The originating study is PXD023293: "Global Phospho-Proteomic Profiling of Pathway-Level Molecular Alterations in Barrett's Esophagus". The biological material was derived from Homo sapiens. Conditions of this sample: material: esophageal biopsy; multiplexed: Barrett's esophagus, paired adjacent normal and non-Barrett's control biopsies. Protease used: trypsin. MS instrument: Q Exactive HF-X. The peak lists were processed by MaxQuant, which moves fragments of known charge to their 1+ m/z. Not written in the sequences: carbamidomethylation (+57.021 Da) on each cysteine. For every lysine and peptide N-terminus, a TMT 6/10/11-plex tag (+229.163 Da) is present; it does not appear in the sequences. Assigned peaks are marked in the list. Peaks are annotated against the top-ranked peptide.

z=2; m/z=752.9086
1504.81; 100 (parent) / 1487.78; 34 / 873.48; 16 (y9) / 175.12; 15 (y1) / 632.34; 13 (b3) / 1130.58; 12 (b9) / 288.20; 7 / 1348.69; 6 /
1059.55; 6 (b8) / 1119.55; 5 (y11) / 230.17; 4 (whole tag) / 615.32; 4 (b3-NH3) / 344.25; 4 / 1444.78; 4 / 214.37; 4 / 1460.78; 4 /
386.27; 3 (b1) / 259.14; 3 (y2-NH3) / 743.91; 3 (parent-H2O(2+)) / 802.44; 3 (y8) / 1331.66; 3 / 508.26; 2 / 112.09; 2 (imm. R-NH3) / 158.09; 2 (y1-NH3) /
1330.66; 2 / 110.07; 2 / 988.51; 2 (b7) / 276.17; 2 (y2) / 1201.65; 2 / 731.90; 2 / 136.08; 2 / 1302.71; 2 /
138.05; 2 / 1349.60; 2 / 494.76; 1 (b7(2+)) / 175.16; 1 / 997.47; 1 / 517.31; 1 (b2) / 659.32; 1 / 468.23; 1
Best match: RMDAPTSAAVTR
Chance of being right: 99%
Modified residues: only the fixed ones
Elemental formula: C59[13C]4H110N19[15N]O20S
Calculated monoisotopic mass: 1503.8031 Da
Error: -0.3 ppm
Share of listed intensity explained: 69%
Bond coverage: 9 of 11
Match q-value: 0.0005
Order not shown by the fragments: P5-S7